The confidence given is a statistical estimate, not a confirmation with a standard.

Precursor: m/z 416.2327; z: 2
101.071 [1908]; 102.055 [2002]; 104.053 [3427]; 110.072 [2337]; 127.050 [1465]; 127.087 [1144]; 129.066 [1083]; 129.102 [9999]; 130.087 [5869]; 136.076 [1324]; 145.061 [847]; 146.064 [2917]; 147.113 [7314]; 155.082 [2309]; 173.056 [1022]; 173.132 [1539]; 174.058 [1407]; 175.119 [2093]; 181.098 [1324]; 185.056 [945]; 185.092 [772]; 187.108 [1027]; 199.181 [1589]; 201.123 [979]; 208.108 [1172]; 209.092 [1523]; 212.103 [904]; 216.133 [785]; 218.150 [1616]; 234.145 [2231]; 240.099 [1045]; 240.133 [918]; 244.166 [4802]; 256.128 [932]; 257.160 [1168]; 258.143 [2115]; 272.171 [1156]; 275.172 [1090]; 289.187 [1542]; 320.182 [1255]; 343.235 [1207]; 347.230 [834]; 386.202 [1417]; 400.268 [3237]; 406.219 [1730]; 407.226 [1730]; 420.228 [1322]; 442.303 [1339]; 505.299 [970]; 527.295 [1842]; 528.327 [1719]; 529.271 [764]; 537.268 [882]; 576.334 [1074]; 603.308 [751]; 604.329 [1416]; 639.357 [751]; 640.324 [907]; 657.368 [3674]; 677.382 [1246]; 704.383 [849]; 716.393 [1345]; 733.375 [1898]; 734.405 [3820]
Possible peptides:
1. PGTAASLSK, 99%
Modified residues: none
Precursor error: +1.3 ppm
Matched intensity: 35%
Backbone bonds with an ion: 7 of 8
Observed mass: 830.451 Da
Order taken from the database: A5-S6
Explained peaks: y(1)-H2O at 129.102, y(1) at 147.113, y(1)-NH3 at 130.087, y(8) at 734.405, b(2) at 155.082, y(2) at 234.145, prec-H2O²⁺ at 407.226, y(8)-H2O at 716.393, y(7) at 677.382, a(2) at 127.087, y(6) at 576.334, y(5) at 505.299, b(3) at 256.128, y(3) at 347.230, y(2)-H2O at 216.133

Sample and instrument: Material from Homo sapiens was analysed. Sample details: material: cell line; strain: OVISE. Digestion: trypsin. The method of fragmentation was HCD.